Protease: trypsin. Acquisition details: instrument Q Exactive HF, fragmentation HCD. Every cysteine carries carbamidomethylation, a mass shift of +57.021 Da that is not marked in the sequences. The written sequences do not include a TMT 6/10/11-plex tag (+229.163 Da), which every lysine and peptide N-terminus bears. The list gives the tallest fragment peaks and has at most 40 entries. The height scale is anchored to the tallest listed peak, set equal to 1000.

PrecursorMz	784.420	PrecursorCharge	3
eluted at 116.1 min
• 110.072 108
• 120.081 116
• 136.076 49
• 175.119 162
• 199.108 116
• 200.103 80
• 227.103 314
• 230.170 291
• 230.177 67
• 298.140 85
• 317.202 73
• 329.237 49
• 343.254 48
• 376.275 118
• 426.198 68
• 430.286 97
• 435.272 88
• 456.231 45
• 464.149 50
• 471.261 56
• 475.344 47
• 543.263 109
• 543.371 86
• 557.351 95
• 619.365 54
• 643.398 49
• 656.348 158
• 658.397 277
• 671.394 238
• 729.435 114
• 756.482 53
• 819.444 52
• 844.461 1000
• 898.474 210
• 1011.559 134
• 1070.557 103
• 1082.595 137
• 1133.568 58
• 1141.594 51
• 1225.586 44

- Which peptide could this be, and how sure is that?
  SILDADPEAQALLEISGHSR, confident, 99%

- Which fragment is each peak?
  {"Imm-H": 110.072, "y1": 175.119, "internal-PE-CO": 199.108, "internal-AQ": 200.103, "internal-PE": 227.103, "whole tag": 230.170, "internal-PEA": 298.140, "b1": 317.202, "internal-PEAQ": 426.198, "b2": 430.286, "y4": 456.231, "y5": 543.263, "b3": 543.371, "y6": 656.348, "b4": 658.397, "b5": 729.435, "b6": 844.461, "y8": 898.474, "y9": 1011.559, "b8": 1070.557, "y10": 1082.595, "b9": 1141.594}

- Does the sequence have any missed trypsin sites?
  Count: 0.

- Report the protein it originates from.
  MTOR-associated protein MEAK7 (MEAK7, Q6P9B6), residues 425 to 444.

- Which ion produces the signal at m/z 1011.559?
  What appears at m/z 1011.559 is y9, namely the last 9 residues (LLEISGHSR), charge 1+.